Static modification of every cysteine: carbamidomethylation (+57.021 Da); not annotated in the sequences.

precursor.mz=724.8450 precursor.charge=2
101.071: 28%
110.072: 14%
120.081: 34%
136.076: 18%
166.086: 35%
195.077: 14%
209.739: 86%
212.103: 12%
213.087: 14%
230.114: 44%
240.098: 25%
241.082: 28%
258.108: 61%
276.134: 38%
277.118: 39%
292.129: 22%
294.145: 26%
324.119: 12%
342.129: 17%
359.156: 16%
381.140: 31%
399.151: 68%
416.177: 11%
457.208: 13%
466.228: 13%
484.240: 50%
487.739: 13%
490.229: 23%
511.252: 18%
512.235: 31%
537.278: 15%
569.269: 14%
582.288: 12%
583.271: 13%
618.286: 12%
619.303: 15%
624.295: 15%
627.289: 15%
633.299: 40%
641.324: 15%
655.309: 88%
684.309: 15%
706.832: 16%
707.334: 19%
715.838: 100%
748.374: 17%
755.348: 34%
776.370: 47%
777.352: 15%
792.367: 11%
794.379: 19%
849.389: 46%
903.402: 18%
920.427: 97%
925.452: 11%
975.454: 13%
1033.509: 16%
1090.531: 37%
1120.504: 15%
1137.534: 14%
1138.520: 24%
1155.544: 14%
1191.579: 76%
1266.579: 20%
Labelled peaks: 166.086 = y1, 294.145 = y2, 457.208 = y3, 655.309 = y5, 792.367 = y6, 849.389 = y7, 920.427 = y8, 1033.509 = y9, 1090.531 = y10, 1191.579 = y11, 258.108 = b2, 359.156 = b3, 416.177 = b4, 794.379 = b8, 1155.544 = b11, 276.134 = y2-H2O, 277.118 = y2-NH3, 903.402 = y8-NH3, 240.098 = b2-H2O, 241.082 = b2-NH3, 342.129 = b3-NH3, 399.151 = b4-NH3, 511.252 = b5-H2O, 512.235 = b5-NH3, 582.288 = b6-H2O, 583.271 = b6-NH3, 776.370 = b8-H2O, 777.352 = b8-NH3, 975.454 = b10-NH3, 487.739 = b10-H2O^2+, 1137.534 = b11-H2O, 1138.520 = b11-NH3, 569.269 = b11-H2O^2+, 1266.579 = b12-NH3, 633.299 = b12-H2O^2+, 101.071 = a1, 230.114 = a2, 715.838 = precursor-H2O^2+, 292.129 = int YQ, 490.229 = int PTYQ, 110.072 = imm H, 120.081 = imm F, 136.076 = imm Y
Proposed peptides: {"QETGIAGHPTYQF": "99%"}
Chemical formula: C65H93N17O21; Monoisotopic mass: 1447.6732 Da; Precursor error: +1.6 ppm; Intensity explained: 75%

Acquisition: Sample source (organism): Homo sapiens. Sample conditions: strain: U2OS; material: cells; extract: SUMO-modified peptides enriched; method: Q Exactive HF, fractionated; fraction: fraction 2. The peptide ions were fragmented by HCD.